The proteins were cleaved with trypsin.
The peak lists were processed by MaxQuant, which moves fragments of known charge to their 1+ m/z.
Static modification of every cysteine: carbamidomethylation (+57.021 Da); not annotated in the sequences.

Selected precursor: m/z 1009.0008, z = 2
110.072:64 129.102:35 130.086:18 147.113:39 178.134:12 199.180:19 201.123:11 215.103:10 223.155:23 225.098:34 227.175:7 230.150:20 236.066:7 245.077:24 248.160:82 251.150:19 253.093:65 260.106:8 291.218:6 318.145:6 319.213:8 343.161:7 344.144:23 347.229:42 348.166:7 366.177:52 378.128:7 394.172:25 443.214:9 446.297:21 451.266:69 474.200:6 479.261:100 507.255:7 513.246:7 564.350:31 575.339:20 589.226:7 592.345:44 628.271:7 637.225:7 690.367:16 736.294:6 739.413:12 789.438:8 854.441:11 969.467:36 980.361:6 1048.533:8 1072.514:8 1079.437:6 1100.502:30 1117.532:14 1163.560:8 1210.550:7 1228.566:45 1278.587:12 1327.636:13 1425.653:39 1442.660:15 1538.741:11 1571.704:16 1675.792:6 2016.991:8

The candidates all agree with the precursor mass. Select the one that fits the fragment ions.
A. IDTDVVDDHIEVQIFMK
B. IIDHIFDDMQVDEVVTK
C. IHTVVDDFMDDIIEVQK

Chosen: B (IIDHIFDDMQVDEVVTK). Matching b and y ions: 1 for A, 24 for B and 3 for C.

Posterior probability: 99%
Assigned peaks: 110.07: immonium H; 129.10: y1-18; 130.09: y1-17; 147.11: y1; 199.18: a2; 201.12: VT internal; 215.10: VD internal; 223.16: HI-28 internal; 225.10: DH-28 internal; 227.18: b2; 230.15: y2-18; 245.08: DE internal; 248.16: y2; 251.15: HI internal; 253.09: DH internal; 260.11: MQ internal; 343.16: QVD internal; 344.14: VDE internal; 347.23: y3; 366.18: IDH internal; 378.13: FDD internal; 443.21: VDEV internal; 446.30: y4; 451.27: a4; 474.20: DMQV internal; 479.26: b4; 513.25: DHIF internal; 564.35: a5; 575.34: y5; 592.35: b5; 690.37: y6; 739.41: b6; 789.44: y7; 854.44: b7; 969.47: b8; 1048.53: y9; 1072.51: a9; 1100.50: b9; 1163.56: y10; 1210.55: b10-18; 1228.57: b10; 1278.59: y11; 1327.64: b11; 1425.65: y12; 1442.66: b12; 1538.74: y13; 1571.70: b13; 1675.79: y14; 2016.99: precursor